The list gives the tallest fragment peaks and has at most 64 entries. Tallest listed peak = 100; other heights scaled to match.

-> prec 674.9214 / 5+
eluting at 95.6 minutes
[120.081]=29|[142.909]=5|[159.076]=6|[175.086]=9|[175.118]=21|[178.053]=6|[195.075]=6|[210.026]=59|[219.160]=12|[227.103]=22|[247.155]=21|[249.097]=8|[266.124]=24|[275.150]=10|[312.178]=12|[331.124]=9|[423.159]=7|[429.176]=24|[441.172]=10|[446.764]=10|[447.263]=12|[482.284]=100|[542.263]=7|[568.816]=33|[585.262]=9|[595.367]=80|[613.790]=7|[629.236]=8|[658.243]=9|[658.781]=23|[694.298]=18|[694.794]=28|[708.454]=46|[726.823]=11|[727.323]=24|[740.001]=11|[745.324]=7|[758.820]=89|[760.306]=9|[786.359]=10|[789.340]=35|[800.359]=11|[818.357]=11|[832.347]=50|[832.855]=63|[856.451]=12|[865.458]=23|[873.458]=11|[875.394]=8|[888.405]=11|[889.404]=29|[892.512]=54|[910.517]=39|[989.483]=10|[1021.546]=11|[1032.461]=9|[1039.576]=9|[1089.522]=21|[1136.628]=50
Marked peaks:
175.118  y1
312.178  y2
482.284  y4
595.367  y5
708.454  y6
910.517  y7
1039.576  y8
1136.628  y9
568.816  y9(2+)
266.124  b2
789.340  b6
888.405  b7
1032.461  b9
585.262  b10(2+)
658.781  b11(2+)
694.298  b12(2+)
758.820  b13(2+)
832.347  b14(2+)
249.097  b2-17
658.243  b5-18
159.076  internal TG
227.103  internal PE
331.124  internal TGGD
429.176  internal PEW(ox)
542.263  internal PEW(ox)L
120.081  imm(F)
694.794  b12(2+) 13C
832.855  b14(2+) 13C
Possible peptides:
1) HQC(cam)SYLVGSHM(ox)AEFLQTGGDPEW(ox)LLGLHR, probability 85%
Modified residues: carbamidomethylation on C3, oxidation on M11 and oxidation on W23 | Theoretical neutral mass: 3369.5659 Da | Error: +1.4 ppm | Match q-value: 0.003 | Protein: Sestrin-2 (SESN2, P58004) | Position in protein: 123-151 | Protein's organism: Homo sapiens | Measured neutral mass: 3369.571 Da

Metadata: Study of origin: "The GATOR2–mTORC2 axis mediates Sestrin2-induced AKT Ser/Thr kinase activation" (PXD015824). Sample organism: Homo sapiens. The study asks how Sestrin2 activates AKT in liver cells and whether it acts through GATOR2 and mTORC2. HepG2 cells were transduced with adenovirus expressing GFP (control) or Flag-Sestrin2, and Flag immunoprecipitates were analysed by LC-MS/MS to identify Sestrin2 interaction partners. Recorded for this sample: strain: HepG2; material: cell lysate; extract: anti-Flag pull-down; time: 24 h after adenovirus. The protease used was trypsin. Precursors were fragmented using HCD; instrument: Orbitrap Fusion.